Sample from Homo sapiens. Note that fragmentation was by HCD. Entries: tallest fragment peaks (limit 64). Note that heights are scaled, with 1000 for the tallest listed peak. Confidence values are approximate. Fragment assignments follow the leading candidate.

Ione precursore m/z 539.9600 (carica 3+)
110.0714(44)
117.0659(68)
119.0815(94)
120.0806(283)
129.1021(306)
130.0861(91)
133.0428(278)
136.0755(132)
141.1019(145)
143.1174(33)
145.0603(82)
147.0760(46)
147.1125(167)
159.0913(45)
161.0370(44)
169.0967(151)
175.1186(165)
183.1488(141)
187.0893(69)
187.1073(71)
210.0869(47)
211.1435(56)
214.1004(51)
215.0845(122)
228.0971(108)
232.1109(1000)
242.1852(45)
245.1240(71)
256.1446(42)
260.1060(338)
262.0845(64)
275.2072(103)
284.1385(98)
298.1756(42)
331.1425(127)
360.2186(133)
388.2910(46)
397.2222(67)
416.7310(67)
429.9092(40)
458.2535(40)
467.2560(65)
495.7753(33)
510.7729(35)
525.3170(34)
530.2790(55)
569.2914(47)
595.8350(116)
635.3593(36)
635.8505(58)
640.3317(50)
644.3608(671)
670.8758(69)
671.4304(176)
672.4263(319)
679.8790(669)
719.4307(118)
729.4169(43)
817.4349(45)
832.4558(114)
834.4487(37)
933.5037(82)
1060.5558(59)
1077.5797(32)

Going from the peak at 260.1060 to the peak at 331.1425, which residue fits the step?
The residue matching the gap of 71.0365 is alanine (A), residue mass 71.0371.

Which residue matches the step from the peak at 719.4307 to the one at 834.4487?
The observed gap, 115.0180, agrees with the residue mass of aspartate (D), 115.0269.

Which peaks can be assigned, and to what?
y(1) = 175.1186, y(5) = 719.4307, y(5)(2+) = 360.2186, y(6) = 834.4487, y(8)(2+) = 495.7753, y(9) = 1077.5797, y(10)(2+) = 595.8350, y(11)(2+) = 644.3608, y(11)(3+) = 429.9092, y(12)(2+) = 679.8790, y(13)(2+) = 729.4169, b(2) = 260.1060, b(3) = 331.1425, y(6)-17 = 817.4349, y(9)-17 = 1060.5558, y(11)-18(2+) = 635.3593, y(11)-17(2+) = 635.8505, y(12)-18(2+) = 670.8758, a(1) = 133.0428, a(2) = 232.1109, internal SG-28 = 117.0659, internal AP-28 = 141.1019, internal SG = 145.0603, internal AP = 169.0967, internal PL-28 = 183.1488, internal PL = 211.1435, internal PLS = 298.1756, internal PLSGVD = 569.2914, imm F = 120.0806

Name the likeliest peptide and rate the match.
{"C(+57.02)VAPLSGVDFQLRR": "fairly high, 90%"}